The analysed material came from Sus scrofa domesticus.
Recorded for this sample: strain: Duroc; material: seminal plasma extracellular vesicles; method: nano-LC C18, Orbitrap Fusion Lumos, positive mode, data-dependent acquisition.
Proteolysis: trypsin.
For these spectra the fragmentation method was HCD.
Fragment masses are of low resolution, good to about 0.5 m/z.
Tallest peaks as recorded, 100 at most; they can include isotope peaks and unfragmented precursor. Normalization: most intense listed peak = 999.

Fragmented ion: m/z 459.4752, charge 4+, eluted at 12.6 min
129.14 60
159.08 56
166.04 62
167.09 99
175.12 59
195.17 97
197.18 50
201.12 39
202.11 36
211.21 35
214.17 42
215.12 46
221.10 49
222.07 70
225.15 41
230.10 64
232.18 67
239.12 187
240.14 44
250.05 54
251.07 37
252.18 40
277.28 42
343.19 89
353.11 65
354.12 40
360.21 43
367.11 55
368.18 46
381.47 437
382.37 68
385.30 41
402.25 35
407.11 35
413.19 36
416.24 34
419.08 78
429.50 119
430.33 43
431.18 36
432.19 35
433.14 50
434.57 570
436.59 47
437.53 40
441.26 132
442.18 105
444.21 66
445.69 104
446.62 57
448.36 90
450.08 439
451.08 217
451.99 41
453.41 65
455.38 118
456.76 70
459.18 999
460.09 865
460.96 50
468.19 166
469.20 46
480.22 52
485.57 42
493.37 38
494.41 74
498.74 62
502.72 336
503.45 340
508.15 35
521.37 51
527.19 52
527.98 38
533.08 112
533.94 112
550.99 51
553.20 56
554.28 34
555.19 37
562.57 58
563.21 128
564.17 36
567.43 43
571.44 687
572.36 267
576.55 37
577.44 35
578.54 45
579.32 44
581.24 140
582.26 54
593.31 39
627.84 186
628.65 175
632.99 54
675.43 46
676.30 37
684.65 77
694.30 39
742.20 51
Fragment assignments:
y1: 175.12
y2: 232.18
y3: 360.21
y7(2+): 445.69
y8(2+): 502.72
y9(2+): 571.44
y10(2+): 627.84
y10(3+): 419.08
y11(2+): 684.65
y11(3+): 456.76
y13(3+): 533.08
b2: 239.12
b3: 353.11
b4: 468.19
b5: 581.24
b6: 694.30
y3-NH3: 343.19
y9(3+) or y6(2+): 381.47
b4+i: 469.20
b5+i: 582.26
Possible peptides:
* THNDIIHNENMRQGR - 99%
Cleavages seen: 10 of 14; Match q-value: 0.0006; Residues whose order the peaks leave open: T1-H2, E9-R12